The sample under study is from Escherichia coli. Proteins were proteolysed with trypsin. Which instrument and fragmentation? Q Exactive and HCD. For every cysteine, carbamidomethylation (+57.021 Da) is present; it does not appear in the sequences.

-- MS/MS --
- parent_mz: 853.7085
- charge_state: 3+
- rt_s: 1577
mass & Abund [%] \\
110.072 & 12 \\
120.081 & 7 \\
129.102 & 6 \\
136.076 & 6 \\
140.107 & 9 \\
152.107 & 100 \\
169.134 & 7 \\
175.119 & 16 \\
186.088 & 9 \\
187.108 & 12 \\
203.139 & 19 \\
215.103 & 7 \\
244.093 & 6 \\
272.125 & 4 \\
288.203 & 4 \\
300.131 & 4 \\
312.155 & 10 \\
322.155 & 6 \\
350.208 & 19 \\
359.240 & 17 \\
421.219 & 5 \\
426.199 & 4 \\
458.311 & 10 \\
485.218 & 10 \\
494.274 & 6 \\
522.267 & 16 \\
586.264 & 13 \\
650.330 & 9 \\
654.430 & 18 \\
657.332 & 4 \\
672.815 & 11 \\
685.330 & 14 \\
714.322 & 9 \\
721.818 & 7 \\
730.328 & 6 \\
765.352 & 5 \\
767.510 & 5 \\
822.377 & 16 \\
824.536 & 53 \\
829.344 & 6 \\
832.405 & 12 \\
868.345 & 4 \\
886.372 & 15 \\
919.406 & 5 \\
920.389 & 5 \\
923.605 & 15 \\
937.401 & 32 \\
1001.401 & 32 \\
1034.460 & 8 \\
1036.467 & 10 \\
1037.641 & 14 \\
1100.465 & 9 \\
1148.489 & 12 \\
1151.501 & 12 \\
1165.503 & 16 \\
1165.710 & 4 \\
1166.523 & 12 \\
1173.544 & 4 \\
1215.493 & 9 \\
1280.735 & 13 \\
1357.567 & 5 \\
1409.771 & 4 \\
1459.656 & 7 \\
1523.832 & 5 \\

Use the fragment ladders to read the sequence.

The neutral mass calculated from the precursor m/z 853.7085 and charge 3+ is 2558.104 Da.

y ladder, starting at 19.018 for water plus a proton, read from the C-terminus:
y1 175.119: +156.101 = R
y2 322.155: +147.036 = M(+15.99)
y3 485.218: +163.063 = Y
y4 586.264: +101.046 = T
y5 714.322: +128.058 = Q
y6 829.344: +115.022 = D
y7 886.372: +57.028 = G
y8 1001.401: +115.029 = D
y9 1100.465: +99.064 = V
y10 1215.493: +115.028 = D
From the last y ion up to MH+: 1343.62 = residues not identified by this step

Stepping through the b ions from the N-terminus, beginning from a proton (1.007):
b2 215.103: +214.096 = perhaps D + V (order unknown)
b3 272.125: +57.022 = G
b5 522.267: +250.142 = perhaps H + L/I (order unknown)
b6 685.330: +163.063 = Y
b7 832.405: +147.075 = F
b9 1034.460: +202.055 = perhaps D + S (order unknown)
b(n) 1459.656: +425.196 = residues not identified by this step

From b 1034.460, y 1215.493 and the neutral mass: 310.17 = residues not identified by this step

What the steps support is [214.096 Da]G[250.142 Da]YF[202.055 Da][310.17 Da]DVDGDQTYM[Oxidation]R; they leave the rest open.

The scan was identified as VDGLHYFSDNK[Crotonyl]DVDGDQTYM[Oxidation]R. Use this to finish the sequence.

Gap 214.096 -> VD (214.095)
Gap 250.142 -> LH (250.143)
Gap 202.055 -> SD (202.059)
Gap 310.17 -> NK[Crotonyl] (310.164)
The peptide's calculated mass is 2558.102 Da.

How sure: firm, 99%
Peaks accounted for: 110.07 imm. H | 120.08 imm. F | 136.08 imm. Y | 175.12 y1 | 187.11 a2 | 215.10 b2 | 272.13 b3 | 322.16 y2 | 421.22 y3-64 | 426.20 internal DNK[Crotonyl] | 485.22 y3 | 494.27 a5 | 522.27 b5 | 586.26 y4 | 650.33 y5-64 | 657.33 a6 | 672.82 b11^2+ | 685.33 b6 | 714.32 y5 | 721.82 b12-17^2+ | 730.33 b12^2+ | 765.35 y6-64 | 822.38 y7-64 | 829.34 y6 | 832.41 b7 | 886.37 y7 | 937.40 y8-64 | 1001.40 y8 | 1034.46 b9 | 1036.47 y9-64 | 1100.47 y9 | 1151.50 y10-64 | 1215.49 y10 | 1459.66 b12